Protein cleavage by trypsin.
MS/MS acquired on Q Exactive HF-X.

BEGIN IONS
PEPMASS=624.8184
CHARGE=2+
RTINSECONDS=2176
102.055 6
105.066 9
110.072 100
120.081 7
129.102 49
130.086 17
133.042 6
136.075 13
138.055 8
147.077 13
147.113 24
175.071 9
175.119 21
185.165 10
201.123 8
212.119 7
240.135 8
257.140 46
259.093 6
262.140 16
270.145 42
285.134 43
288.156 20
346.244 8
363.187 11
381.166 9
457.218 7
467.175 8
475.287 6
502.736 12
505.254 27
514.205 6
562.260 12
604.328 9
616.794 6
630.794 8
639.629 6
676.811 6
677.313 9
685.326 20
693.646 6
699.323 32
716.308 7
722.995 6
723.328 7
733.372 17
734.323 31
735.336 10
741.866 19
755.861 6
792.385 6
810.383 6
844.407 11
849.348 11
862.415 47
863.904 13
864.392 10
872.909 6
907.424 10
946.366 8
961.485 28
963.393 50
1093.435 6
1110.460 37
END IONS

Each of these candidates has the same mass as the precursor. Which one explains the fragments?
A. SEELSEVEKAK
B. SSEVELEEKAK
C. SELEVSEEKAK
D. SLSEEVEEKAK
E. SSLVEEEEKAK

Candidate E, SSLVEEEEKAK.

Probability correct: 99%
Interpreted peaks: 102.06 [imm E], 129.10 [y(1)-H2O], 130.09 [y(1)-NH3], 147.08 [a(2)], 147.11 [y(1)], 175.07 [b(2)], 201.12 [y(2)-NH3], 270.15 [b(3)-H2O], 288.16 [b(3)], 346.24 [y(3)], 475.29 [y(4)], 604.33 [y(5)], 733.37 [y(6)], 844.41 [y(7)-H2O], 862.42 [y(7)], 961.49 [y(8)]